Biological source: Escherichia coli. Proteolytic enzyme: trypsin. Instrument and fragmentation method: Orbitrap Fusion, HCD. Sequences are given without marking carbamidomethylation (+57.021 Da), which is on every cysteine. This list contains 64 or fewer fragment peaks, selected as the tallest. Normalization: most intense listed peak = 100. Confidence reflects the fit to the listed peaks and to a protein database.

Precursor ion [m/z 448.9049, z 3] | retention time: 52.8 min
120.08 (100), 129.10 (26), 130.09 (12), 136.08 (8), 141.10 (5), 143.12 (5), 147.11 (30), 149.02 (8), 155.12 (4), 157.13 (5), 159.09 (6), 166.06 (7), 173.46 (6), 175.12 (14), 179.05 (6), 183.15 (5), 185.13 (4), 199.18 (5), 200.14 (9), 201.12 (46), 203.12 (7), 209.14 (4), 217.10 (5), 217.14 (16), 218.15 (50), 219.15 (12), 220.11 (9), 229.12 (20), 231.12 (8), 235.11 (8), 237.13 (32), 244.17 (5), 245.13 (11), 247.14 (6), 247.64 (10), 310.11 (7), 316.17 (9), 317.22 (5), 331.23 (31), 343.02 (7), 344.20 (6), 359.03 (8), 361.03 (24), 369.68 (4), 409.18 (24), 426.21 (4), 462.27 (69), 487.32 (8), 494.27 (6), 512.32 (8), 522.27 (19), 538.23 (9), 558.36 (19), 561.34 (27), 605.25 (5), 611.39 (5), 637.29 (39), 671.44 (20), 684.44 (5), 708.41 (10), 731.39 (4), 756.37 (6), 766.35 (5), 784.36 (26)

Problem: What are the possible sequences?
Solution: {"VHGDIDFVMLAK": 0.99}

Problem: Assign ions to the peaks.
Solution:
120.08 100 Imm-F
129.10 26 y1-H2O+
130.09 12 y1-NH3+
136.08 8 ?
141.10 5 ?
143.12 5 ?
147.11 30 y1+
149.02 8 ?
155.12 4 ?
157.13 5 int. LA-CO
159.09 6 ?
166.06 7 ?
173.46 6 ?
175.12 14 ?
179.05 6 ?
183.15 5 ?
185.13 4 int. LA
199.18 5 ?
200.14 9 y2-H2O+
201.12 46 y2-NH3+
203.12 7 int. VM-CO
209.14 4 a2+
217.10 5 ?
217.14 16 int. ML-CO
218.15 50 y2+
219.15 12 int. FV-CO
220.11 9 ?
229.12 20 int. DI
231.12 8 int. VM
235.11 8 ?
237.13 32 b2+
244.17 5 ?
245.13 11 int. ML
247.14 6 int. FV
247.64 10 ?
310.11 7 int. HGD
316.17 9 int. MLA
317.22 5 ?
331.23 31 y3+
343.02 7 ?
344.20 6 int. VML
359.03 8 ?
361.03 24 ?
369.68 4 ?
409.18 24 b4+
426.21 4 ?
462.27 69 y4+
487.32 8 ?
494.27 6 a5+
512.32 8 ?
522.27 19 b5+
538.23 9 ?
558.36 19 ?
561.34 27 y5+
605.25 5 ?
611.39 5 ?
637.29 39 b6+
671.44 20 ?
684.44 5 ?
708.41 10 y6+
731.39 4 ?
756.37 6 a7+
766.35 5 b7-H2O+
784.36 26 b7+